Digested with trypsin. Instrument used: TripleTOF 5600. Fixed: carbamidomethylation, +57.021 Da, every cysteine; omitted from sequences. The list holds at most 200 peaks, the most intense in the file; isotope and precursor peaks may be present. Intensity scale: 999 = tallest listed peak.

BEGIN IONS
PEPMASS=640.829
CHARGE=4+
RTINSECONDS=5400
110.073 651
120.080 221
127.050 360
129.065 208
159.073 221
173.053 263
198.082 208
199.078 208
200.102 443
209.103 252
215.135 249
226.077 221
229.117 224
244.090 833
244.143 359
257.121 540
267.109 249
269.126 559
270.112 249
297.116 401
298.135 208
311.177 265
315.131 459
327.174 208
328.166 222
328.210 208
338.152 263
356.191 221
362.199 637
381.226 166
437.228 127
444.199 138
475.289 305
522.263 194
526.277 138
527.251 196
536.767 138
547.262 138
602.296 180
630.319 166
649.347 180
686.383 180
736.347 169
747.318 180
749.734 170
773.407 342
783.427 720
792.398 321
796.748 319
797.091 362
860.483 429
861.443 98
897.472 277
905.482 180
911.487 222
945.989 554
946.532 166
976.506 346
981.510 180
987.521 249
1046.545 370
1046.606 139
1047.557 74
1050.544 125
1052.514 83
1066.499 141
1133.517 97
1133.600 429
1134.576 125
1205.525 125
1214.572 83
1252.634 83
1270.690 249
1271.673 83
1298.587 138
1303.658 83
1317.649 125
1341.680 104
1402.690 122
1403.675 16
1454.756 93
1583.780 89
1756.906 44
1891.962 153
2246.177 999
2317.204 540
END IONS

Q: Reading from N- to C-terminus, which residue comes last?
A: Lysine (K)

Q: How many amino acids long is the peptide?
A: 25 residues.

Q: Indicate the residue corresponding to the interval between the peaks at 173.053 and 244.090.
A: Difference 71.037, in line with alanine (A) (residue mass 71.037).

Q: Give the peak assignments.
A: y3 (362.20), y4 (475.29), y8 (860.48), y9 (1046.55), y10 (1133.60), y12 (1341.68), y13 (1454.76), y14 (1583.78), y14²⁺ (792.40), y17²⁺ (945.99), y21 (2246.18), y22 (2317.20), y23³⁺ (796.75), b2 (173.05), b3 (244.09), b4 (315.13), y11-H2O (1252.63), y19-H2O²⁺ (1050.54), b3-H2O (226.08), b4-H2O (297.12), internal AAG (200.10), internal GAQ (257.12), internal GAQV (356.19), H immonium (110.07), y9 iso1 (1047.56)

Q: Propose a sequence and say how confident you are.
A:
- GDAAGAQVVAHELAHSWTGNLITNK | secure, 99%